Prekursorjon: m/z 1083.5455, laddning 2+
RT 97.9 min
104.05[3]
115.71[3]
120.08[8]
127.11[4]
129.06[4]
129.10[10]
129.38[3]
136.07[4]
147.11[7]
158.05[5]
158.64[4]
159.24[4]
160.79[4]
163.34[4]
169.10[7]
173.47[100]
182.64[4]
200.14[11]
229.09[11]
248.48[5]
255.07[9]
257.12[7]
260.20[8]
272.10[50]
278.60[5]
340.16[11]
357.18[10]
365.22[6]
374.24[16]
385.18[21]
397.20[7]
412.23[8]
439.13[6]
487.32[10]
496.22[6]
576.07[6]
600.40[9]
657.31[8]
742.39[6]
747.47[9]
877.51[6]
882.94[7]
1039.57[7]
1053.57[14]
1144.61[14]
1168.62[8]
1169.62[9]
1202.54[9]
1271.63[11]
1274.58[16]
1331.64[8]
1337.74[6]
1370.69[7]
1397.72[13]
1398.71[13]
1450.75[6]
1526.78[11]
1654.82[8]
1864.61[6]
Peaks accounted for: y1 (147.11) | y2 (260.20) | y3 (374.24) | y4 (487.32) | y5 (600.40) | y6 (747.47) | y8 (1039.57) | y9 (1168.62) | y11 (1397.72) | b1 (158.05) | b2 (272.10) | b3 (385.18) | y1-H2O (129.10) | y14-NH3²⁺ (882.94) | b2-NH3 (255.07) | b4-NH3 (496.22) | a3 (357.18) | F immonium (120.08) | Y immonium (136.07) | y9 isotope (1169.62) | y11 isotope (1398.71)
Proposed peptide: (+43.01)-NNIQQQTQEYEFLLNIK
Confidence: 85%
Formula: C95H148N26O32 | Protein: Type I cytoskeletal 18 (ROHU_030168, A0A498L7I0) | Location: 361-377 | Protein's organism: Labeo rohita | Precursor neutral mass: 2165.076 Da

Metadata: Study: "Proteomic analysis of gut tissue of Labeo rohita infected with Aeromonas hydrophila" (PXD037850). Derived from Labeo rohita. Conditions of this sample: material: intestine tissue; treatment: vehicle (PBS injection); time: 48 hours post infection. Digested with trypsin. Instrument: Orbitrap Fusion (fragmentation by HCD).